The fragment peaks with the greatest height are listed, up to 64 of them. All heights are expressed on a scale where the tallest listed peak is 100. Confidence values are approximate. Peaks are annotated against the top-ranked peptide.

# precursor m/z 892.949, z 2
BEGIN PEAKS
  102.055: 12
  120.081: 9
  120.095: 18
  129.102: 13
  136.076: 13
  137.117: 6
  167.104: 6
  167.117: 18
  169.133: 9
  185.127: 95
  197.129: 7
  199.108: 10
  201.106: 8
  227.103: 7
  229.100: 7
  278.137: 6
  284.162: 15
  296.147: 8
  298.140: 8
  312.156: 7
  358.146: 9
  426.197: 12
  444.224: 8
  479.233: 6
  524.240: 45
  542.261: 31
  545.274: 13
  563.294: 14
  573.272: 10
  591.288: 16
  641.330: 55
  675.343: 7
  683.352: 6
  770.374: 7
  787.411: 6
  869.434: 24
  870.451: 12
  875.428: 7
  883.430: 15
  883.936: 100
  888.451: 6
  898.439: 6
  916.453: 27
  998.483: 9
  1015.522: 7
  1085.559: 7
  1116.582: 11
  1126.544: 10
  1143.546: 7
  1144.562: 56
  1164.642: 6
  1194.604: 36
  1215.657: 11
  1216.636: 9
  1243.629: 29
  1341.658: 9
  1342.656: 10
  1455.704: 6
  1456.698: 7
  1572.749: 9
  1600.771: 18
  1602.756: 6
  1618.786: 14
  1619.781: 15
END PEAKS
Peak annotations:
102.055	E immonium
120.081	F immonium
136.076	Y immonium
167.117	y1-H2O
169.133	internal-PV-CO
185.127	y1
197.129	internal-PV
201.106	internal-PM-CO
229.100	internal-PM
444.224	b3
542.261	y4
563.294	a4
573.272	b4-H2O
591.288	b4
641.330	y5
770.374	y6
787.411	b6
869.434	y7
883.936	precursor-H2O++
898.439	b7-H2O
916.453	b7
998.483	y8
1015.522	b8
1126.544	b9-H2O
1144.562	b9
1194.604	y10
1243.629	b10
1341.658	y11
1342.656	y11 isotope
1455.704	y12
1456.698	y12 isotope
1600.771	b13
1618.786	y13
1619.781	y13 isotope
Likeliest peptide: R(+10.01)YNFPVEVEVPMER(+10.01) (firm, 99%)
Modified residues: a heavy SILAC label on R1 and a heavy SILAC label on R14; Intensity explained: 70%; Bond coverage: 10 of 13; Protein: DNA-dependent protein kinase catalytic subunit (PRKDC, P78527); Protein positions: 1987-2000; Species: Homo sapiens; Neutral mass: 1783.883 Da

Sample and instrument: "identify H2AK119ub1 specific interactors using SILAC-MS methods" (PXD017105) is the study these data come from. The analysed material came from Homo sapiens. Enzymatic digestion was performed using trypsin. Mass spectrometer: Q Exactive. Fragmentation method: HCD.